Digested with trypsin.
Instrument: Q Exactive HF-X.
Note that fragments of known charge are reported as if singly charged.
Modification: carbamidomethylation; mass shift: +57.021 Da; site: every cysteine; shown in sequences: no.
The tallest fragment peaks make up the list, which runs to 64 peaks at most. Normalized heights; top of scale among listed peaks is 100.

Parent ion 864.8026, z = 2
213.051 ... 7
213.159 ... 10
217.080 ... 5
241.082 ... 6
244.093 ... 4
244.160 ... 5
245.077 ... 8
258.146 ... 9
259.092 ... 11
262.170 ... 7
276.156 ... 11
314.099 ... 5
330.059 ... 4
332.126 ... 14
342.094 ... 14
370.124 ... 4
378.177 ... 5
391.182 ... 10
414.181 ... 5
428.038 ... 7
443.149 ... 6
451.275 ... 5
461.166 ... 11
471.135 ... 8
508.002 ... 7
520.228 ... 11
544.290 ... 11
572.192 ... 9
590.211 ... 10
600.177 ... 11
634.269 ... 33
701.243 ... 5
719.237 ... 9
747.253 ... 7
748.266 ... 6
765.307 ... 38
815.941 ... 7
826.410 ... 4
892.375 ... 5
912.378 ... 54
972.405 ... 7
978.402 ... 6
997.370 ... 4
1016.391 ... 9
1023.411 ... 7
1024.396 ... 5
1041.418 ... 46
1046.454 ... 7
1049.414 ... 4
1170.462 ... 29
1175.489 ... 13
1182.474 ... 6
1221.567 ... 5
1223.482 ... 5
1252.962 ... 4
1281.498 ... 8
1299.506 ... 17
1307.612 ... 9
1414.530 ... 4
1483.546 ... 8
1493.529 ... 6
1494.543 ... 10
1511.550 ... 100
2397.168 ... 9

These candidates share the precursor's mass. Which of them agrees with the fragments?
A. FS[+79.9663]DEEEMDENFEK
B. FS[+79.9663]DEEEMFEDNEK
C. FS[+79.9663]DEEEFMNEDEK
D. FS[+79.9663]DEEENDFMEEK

(C)
Per candidate, the matched b and y ions number 6 for A, 7 for B, 10 for C and 6 for D.

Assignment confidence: 99%
Marked peaks:
m/z 217.080: int. DE-CO
m/z 241.082: int. EE-H2O
m/z 244.093: int. NE
m/z 245.077: int. DE
m/z 258.146: y2-H2O
m/z 259.092: int. EE
m/z 276.156: y2
m/z 332.126: b3-H3PO4
m/z 391.182: y3
m/z 461.166: b4-H3PO4
m/z 520.228: y4
m/z 590.211: b5-H3PO4
m/z 634.269: y5
m/z 765.307: y6
m/z 912.378: y7
m/z 997.370: b8-H3PO4
m/z 1023.411: y8-H2O
m/z 1024.396: y8-NH3
m/z 1041.418: y8
m/z 1170.462: y9
m/z 1281.498: y10-H2O
m/z 1299.506: y10
m/z 1414.530: y11
m/z 1483.546: y12-H3PO4